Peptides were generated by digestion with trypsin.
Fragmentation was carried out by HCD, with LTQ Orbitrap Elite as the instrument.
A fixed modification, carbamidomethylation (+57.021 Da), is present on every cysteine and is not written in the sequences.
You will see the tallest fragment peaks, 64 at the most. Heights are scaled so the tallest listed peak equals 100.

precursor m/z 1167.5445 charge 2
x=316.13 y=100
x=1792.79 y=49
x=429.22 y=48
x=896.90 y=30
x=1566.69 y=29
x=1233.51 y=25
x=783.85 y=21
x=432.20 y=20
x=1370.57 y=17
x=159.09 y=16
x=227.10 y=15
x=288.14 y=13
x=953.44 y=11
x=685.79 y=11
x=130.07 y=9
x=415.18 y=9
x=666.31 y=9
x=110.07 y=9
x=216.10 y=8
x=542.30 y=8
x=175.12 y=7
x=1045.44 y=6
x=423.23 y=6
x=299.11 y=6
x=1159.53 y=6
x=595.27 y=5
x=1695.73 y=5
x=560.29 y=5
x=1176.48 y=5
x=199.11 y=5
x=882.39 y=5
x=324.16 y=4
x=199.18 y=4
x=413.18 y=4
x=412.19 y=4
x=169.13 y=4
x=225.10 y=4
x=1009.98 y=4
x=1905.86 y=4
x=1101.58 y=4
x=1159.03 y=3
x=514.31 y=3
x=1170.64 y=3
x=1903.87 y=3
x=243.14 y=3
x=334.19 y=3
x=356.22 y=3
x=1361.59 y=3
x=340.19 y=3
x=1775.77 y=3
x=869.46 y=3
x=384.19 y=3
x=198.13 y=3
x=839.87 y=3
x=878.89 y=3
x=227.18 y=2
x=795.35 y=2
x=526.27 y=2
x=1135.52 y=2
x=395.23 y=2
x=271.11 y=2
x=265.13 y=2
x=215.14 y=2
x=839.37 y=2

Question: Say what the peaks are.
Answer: y1 +R at 175.12; y3 +PC at 432.20; y4 +Y at 595.27; y5 +A at 666.31; y6 +E at 795.35; y7 +S at 882.39; y8 +Y at 1045.44; y9 +M at 1176.48; y10 +G at 1233.51; y11 +H at 1370.57; y11^2+ at 685.79; y13 +PV at 1566.69; y13^2+ at 783.85; y14 +E at 1695.73; y15 +P at 1792.79; y15^2+ at 896.90; y16 +L at 1905.86; y16^2+ at 953.44; y17^2+ +I at 1009.98; b2 +WE at 316.13; b3 +I at 429.22; b4 +L at 542.30; b9 at 1101.58; y3-NH3 at 415.18; y14-H2O^2+ at 839.37; y15-NH3 at 1775.77; a2 at 288.14; a4 at 514.31; precursor-NH3^2+ at 1159.03; internal PE-CO at 199.11; internal IL-CO at 199.18; internal EI-CO at 215.14; internal PE at 227.10; internal IL at 227.18; internal EI at 243.14; internal PEP at 324.16; internal PVH at 334.19; internal LPE at 340.19; internal EIL at 356.22; internal PEPV at 423.23; internal PEPVH at 560.29; H immonium at 110.07; W immonium at 159.09; y14-H2O^2+ iso1 at 839.87; precursor-NH3^2+ iso1 at 1159.53

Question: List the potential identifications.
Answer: WEILPEPVHGMYSEAYPCR (high)

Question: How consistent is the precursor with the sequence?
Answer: A theoretical m/z of 1167.5377 puts the error at +5.8 ppm.

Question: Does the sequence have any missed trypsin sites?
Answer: None.

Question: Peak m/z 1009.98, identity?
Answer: m/z 1009.98, ion y17^2+, the last 17 residues (ILPEPVHGMYSEAYPCR), charge 2+.